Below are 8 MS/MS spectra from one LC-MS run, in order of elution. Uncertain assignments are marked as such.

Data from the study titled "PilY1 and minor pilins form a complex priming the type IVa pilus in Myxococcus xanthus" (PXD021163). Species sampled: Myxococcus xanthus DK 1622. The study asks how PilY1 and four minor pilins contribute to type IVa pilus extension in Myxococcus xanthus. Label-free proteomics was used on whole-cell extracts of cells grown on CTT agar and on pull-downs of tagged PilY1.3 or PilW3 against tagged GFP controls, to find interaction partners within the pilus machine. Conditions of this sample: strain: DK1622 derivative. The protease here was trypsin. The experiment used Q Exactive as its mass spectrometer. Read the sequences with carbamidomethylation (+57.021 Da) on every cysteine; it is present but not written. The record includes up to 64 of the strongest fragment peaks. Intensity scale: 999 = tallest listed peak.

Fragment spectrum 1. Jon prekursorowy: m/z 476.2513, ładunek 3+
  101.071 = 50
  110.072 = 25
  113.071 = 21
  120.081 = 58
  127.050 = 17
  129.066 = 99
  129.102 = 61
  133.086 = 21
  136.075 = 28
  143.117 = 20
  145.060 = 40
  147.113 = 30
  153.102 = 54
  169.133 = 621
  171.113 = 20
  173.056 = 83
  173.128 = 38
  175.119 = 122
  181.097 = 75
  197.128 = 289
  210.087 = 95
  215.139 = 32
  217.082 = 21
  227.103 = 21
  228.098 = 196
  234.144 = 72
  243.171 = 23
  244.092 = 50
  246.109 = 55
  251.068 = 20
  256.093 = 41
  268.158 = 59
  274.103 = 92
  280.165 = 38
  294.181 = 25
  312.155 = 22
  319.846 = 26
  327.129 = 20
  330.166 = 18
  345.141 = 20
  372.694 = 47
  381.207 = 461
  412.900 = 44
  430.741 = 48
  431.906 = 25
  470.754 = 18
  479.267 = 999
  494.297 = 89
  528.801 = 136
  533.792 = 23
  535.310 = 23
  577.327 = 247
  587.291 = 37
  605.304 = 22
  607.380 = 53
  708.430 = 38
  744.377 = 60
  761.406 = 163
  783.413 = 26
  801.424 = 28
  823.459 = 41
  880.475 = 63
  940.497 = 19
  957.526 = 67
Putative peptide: DGTPVPVPEGFRR
Posterior probability: 99%
Next best: none found
Theoretical neutral mass: 1425.7365 Da | Error: -3.1 ppm | Share of listed intensity explained: 70%
Assigned peaks:
* 120.081 = imm(F)
* 145.060 = a2
* 169.133 = internal PV-28
* 173.056 = b2
* 175.119 = y1
* 197.128 = internal PV
* 227.103 = internal PE
* 246.109 = a3
* 256.093 = b3-18
* 268.158 = y4(2+)
* 274.103 = b3
* 294.181 = internal PVP
* 372.694 = y6-17(2+)
* 381.207 = y6(2+)
* 430.741 = y7(2+)
* 470.754 = y8-17(2+)
* 479.267 = y8(2+)
* 528.801 = y9(2+)
* 535.310 = y4
* 577.327 = y10(2+)
* 587.291 = internal PEGFR
* 744.377 = y6-17
* 761.406 = y6
* 940.497 = y8-17
* 957.526 = y8
Likely interfering peptide: AGDTILFSK (2+), giving b2 129.066, y1 147.113, y2 234.144, b3 244.092, b4 345.141, y4 494.297, y5 607.380, y6 708.430, y7 823.459, y8 880.475

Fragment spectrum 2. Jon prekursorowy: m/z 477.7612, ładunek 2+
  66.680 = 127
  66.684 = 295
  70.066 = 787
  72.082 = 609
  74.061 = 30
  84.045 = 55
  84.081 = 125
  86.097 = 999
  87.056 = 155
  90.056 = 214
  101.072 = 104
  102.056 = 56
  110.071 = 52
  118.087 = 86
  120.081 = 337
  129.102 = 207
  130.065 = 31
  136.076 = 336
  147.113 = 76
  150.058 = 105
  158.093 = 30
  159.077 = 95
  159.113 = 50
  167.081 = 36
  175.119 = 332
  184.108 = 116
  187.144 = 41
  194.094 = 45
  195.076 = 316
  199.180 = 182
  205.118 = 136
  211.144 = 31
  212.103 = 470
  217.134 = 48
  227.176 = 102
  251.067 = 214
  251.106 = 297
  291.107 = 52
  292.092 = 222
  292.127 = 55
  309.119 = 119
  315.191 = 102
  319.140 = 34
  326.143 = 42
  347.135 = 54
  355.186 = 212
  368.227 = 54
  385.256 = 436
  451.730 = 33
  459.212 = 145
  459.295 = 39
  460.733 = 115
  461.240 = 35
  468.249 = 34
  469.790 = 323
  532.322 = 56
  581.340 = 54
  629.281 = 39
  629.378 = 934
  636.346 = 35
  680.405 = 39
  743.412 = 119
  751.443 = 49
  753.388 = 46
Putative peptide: NPNPFPLR
Posterior probability: 99%
Next best: none found
Theoretical neutral mass: 953.5083 Da | Error: -0.5 ppm | Share of listed intensity explained: 51%
Assigned peaks:
* 70.066 = imm(P)
* 86.097 = imm(L/I)
* 87.056 = a1
* 120.081 = imm(F)
* 158.093 = y1-17
* 175.119 = y1
* 184.108 = a2
* 194.094 = b2-18
* 195.076 = b2-17
* 211.144 = internal PL
* 212.103 = b2
* 309.119 = b3-17
* 315.191 = y5(2+)
* 326.143 = b3
* 368.227 = y3-17
* 385.256 = y3
* 532.322 = y4
* 629.378 = y5
* 743.412 = y6

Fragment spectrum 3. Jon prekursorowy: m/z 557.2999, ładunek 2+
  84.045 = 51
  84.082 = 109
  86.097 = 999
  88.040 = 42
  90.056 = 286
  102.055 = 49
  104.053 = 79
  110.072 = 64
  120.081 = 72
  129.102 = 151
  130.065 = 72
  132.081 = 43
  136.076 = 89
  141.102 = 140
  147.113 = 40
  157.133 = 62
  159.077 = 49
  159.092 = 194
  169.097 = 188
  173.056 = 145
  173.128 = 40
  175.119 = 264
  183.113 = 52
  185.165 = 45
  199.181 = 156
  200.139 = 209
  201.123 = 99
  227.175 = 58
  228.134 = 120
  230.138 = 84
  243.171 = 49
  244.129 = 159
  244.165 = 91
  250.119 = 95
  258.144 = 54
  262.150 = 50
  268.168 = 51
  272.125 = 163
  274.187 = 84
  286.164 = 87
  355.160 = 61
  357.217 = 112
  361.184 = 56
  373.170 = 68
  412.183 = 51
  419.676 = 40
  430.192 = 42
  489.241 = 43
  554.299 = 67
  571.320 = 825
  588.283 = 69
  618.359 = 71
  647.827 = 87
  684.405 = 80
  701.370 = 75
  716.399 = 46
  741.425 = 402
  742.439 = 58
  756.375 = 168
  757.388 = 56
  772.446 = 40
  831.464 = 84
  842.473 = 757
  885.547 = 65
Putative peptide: DGVTGLPLGER
Posterior probability: 99%
Next best: none found
Theoretical neutral mass: 1112.5826 Da | Error: +2.4 ppm | Share of listed intensity explained: 56%
Assigned peaks:
* 84.045 = imm(E-18)
* 86.097 = imm(L/I)
* 88.040 = a1
* 102.055 = imm(E)
* 159.077 = internal TG
* 173.056 = b2
* 173.128 = internal VT-28
* 175.119 = y1
* 183.113 = internal VT-18
* 201.123 = internal VT
* 244.129 = a3
* 258.144 = internal GVT
* 272.125 = b3
* 286.164 = y5(2+)
* 355.160 = b4-18
* 361.184 = y3
* 373.170 = b4
* 412.183 = b5-18
* 430.192 = b5
* 554.299 = y5-17
* 571.320 = y5
* 684.405 = y6
* 741.425 = y7
* 842.473 = y8

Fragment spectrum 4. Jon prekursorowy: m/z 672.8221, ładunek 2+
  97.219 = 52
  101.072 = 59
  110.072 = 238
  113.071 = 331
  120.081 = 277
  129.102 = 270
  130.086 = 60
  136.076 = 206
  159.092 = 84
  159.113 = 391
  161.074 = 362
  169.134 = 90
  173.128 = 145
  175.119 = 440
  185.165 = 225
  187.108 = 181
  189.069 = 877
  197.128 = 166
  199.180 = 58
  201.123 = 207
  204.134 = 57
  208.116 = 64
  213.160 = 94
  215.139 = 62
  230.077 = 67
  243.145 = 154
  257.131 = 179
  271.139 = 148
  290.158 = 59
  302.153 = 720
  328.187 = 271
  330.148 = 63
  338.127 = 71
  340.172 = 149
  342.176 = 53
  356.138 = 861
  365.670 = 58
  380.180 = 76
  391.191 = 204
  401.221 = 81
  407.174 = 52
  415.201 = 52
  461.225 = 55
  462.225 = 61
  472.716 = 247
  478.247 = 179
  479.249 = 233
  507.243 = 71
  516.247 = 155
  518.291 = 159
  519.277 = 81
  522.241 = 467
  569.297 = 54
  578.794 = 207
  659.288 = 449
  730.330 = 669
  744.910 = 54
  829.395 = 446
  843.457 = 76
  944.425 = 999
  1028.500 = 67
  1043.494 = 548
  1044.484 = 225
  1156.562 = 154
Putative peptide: GMLVDVAHMSER
Posterior probability: 99%
Next best: none found
Theoretical neutral mass: 1343.6326 Da | Error: -2.2 ppm | Share of listed intensity explained: 64%
Assigned peaks:
* 110.072 = imm(H)
* 161.074 = a2
* 175.119 = y1
* 185.165 = internal LV-28
* 189.069 = b2
* 213.160 = internal LV
* 302.153 = b3
* 328.187 = internal LVD
* 338.127 = internal HMS-18
* 356.138 = internal HMS
* 365.670 = y6(2+)
* 391.191 = y3
* 401.221 = b4
* 415.201 = y7(2+)
* 472.716 = y8(2+)
* 516.247 = b5
* 522.241 = y4
* 578.794 = y10(2+)
* 659.288 = y5
* 730.330 = y6
* 829.395 = y7
* 944.425 = y8
* 1043.494 = y9
* 1156.562 = y10

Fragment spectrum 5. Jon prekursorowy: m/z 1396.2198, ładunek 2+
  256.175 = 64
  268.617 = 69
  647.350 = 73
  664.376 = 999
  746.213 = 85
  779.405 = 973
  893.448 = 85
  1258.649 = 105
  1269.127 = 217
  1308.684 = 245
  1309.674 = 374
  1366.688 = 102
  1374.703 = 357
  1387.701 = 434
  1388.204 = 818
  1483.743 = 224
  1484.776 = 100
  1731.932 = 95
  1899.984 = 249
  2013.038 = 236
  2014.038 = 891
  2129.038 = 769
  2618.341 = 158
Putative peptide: RVPPVDDNPAPVPEPTATTTVYVAER
Posterior probability: 60%
Next best: none found
Assigned peaks:
* 256.175 = b2
* 647.350 = b6-17
* 664.376 = b6
* 779.405 = b7
* 893.448 = b8
* 1308.684 = y12
* 1309.674 = y25-17(2+)
* 1387.701 = parent-17(2+)
* 1388.204 = parent-17(2+) isotope
* 1483.743 = b14
* 2013.038 = y19
* 2618.341 = y25-17

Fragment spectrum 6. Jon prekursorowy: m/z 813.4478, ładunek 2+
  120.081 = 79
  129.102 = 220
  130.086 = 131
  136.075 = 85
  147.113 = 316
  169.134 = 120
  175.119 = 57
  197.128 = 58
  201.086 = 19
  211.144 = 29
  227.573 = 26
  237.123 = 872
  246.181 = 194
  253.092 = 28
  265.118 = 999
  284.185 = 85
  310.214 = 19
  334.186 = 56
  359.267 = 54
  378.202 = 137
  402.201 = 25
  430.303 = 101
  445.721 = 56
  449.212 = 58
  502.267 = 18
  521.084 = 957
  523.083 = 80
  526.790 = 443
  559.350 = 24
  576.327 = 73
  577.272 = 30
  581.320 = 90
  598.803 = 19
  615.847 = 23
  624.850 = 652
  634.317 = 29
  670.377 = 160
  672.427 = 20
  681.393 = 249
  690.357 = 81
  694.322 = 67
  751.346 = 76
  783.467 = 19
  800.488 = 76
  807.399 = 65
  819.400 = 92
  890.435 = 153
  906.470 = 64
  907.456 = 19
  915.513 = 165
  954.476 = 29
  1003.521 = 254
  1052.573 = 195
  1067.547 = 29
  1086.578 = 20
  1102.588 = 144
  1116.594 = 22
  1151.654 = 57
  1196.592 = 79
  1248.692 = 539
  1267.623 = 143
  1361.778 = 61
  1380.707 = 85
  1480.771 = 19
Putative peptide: TYLPVHDQLEALVK
Posterior probability: 99%
Next best: none found
Theoretical neutral mass: 1624.8825 Da | Error: -0.9 ppm | Share of listed intensity explained: 71%
Assigned peaks:
* 129.102 = y1-18
* 130.086 = y1-17
* 136.075 = imm(Y)
* 147.113 = y1
* 169.134 = internal PV-28
* 197.128 = internal PV
* 201.086 = internal EA
* 211.144 = internal LP
* 237.123 = a2
* 246.181 = y2
* 253.092 = internal HD
* 265.118 = b2
* 310.214 = internal LPV
* 334.186 = internal PVH
* 359.267 = y3
* 378.202 = b3
* 430.303 = y4
* 449.212 = internal PVHD
* 526.790 = y9(2+)
* 559.350 = y5
* 576.327 = y10(2+)
* 577.272 = internal PVHDQ
* 598.803 = b10(2+)
* 615.847 = y11-18(2+)
* 624.850 = y11(2+)
* 634.317 = b11(2+)
* 672.427 = y6
* 681.393 = y12(2+)
* 690.357 = internal PVHDQL
* 783.467 = y7-17
* 800.488 = y7
* 915.513 = y8
* 954.476 = b8
* 1052.573 = y9
* 1067.547 = b9
* 1196.592 = b10
* 1248.692 = y11
* 1267.623 = b11
* 1361.778 = y12
* 1380.707 = b12

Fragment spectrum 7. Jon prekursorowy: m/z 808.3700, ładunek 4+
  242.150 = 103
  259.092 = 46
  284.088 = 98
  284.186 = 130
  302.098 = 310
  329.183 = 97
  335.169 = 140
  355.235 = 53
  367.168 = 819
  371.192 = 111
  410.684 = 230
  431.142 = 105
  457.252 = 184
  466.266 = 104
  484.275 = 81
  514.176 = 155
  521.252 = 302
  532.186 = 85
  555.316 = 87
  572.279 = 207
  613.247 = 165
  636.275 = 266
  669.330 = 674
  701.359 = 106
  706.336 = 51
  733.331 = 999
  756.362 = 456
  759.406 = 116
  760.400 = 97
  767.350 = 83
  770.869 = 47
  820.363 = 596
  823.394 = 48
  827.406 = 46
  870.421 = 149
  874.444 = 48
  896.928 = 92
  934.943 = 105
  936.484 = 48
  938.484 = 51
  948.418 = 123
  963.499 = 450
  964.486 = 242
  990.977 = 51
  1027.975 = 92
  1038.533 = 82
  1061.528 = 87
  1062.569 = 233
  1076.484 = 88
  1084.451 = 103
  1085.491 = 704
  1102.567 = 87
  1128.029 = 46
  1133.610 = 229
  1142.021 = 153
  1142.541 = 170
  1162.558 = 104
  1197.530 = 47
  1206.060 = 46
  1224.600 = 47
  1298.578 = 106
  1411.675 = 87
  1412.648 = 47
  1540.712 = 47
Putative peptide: DGEETVQLTIHGDHLFFDDLQSPDAQM(+15.99)R
Posterior probability: 90%
Next best: none found
Theoretical neutral mass: 3229.4622 Da | Error: -3.5 ppm | Share of listed intensity explained: 66%
Assigned peaks:
* 242.150 = internal QL
* 259.092 = internal EE
* 284.088 = b3-18
* 302.098 = b3
* 329.183 = internal TVQ
* 335.169 = y6-64(2+)
* 367.168 = y6(2+)
* 410.684 = y7(2+)
* 431.142 = b4
* 457.252 = y4-64
* 514.176 = b5-18
* 521.252 = y4
* 532.186 = b5
* 572.279 = y5-64
* 613.247 = b6-18
* 636.275 = y5
* 669.330 = y6-64
* 733.331 = y6
* 756.362 = y7-64
* 820.363 = y7
* 823.394 = b15(2+)
* 896.928 = b16(2+)
* 948.418 = y8
* 1027.975 = b18(2+)
* 1076.484 = b19-18(2+)
* 1085.491 = b19(2+)
* 1142.021 = b20(2+)
* 1206.060 = b21(2+)
Likely interfering peptide: EALGLAVGFGNAVGVSR (2+), giving b4 371.192, b5 484.275, b6 555.316, y8 759.406, y10 963.499, y11 1062.569, y12 1133.610

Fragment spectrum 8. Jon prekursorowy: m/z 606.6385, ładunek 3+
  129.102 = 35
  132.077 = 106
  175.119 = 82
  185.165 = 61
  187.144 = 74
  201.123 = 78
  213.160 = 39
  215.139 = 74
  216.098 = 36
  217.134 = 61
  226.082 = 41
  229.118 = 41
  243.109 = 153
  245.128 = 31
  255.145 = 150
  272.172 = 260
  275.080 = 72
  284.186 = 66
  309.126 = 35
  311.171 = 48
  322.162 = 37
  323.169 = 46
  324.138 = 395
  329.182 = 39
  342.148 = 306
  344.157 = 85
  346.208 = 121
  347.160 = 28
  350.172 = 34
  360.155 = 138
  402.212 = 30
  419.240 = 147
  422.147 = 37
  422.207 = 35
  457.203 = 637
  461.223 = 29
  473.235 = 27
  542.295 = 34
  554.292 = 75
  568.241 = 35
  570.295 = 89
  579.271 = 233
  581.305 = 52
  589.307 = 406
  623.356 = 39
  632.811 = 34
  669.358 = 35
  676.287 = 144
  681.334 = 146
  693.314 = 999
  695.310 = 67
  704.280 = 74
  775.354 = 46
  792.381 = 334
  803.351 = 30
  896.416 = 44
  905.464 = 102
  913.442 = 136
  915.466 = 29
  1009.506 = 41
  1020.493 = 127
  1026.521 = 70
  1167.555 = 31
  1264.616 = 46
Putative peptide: ITNQPPFDLVNCFPR
Posterior probability: 99%
Next best: none found
Theoretical neutral mass: 1816.8930 Da | Error: +0.3 ppm | Share of listed intensity explained: 63%
Assigned peaks:
* 175.119 = y1
* 185.165 = internal LV-28
* 187.144 = a2
* 201.123 = internal DL-28
* 213.160 = internal LV
* 215.139 = b2
* 216.098 = internal TN
* 217.134 = internal PF-28
* 229.118 = internal DL
* 243.109 = internal NQ
* 245.128 = internal PF
* 255.145 = y2-17
* 272.172 = y2
* 275.080 = internal NC
* 311.171 = b3-18
* 323.169 = internal QPP
* 329.182 = b3
* 344.157 = internal TNQ
* 347.160 = y5(2+)
* 360.155 = internal PFD
* 402.212 = y3-17
* 419.240 = y3
* 422.147 = internal NCF
* 554.292 = b5
* 570.295 = internal PPFDL
* 579.271 = y4
* 632.811 = y10(2+)
* 669.358 = internal PPFDLV
* 676.287 = y5-17
* 681.334 = y11(2+)
* 693.314 = y5
* 775.354 = y6-17
* 792.381 = y6
* 896.416 = b8-17
* 905.464 = y7
* 913.442 = b8
* 1009.506 = b9-17
* 1020.493 = y8
* 1026.521 = b9
* 1167.555 = y9
* 1264.616 = y10